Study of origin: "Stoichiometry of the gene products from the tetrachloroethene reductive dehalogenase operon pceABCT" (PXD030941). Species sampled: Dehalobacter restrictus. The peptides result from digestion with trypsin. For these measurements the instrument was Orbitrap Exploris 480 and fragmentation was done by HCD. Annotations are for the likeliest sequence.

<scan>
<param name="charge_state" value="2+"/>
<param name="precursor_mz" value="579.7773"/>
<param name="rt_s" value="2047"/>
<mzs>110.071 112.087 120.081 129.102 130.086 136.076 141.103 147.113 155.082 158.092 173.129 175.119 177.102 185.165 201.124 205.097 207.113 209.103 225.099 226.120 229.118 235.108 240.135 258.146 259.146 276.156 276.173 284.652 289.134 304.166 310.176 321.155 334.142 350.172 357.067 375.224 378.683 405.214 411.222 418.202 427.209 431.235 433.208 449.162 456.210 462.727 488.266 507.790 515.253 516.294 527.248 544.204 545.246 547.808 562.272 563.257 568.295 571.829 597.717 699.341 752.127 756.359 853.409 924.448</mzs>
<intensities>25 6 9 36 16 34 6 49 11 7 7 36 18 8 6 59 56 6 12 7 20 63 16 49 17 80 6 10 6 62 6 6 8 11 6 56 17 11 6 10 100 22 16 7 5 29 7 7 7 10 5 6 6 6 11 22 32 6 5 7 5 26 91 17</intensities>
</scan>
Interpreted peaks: 427.209: y8 2+, 853.409: y8, 235.108: b2, 207.113: a2, 175.119: y1, 136.076: imm Y, 568.295: y5, 462.727: y9 2+, 756.359: y7, 110.071: imm H, 431.235: y4, 378.683: y7 2+, 924.448: y9, 155.082: int(PG), 350.172: y6 2+, 284.652: y5 2+, 699.341: y6, 158.092: y1-NH3, 226.120: int(APG), 112.087: imm R-NH3
Likeliest peptide: AYAPGMHGQAR
Confidence: high, 99%
Calculated monoisotopic mass: 1157.5400 Da; Mass error: +0.0 ppm; Share of listed intensity explained: 46%; Organism: Dehalobacter restrictus; Residues the ladder does not order: A1-Y2, G8-A10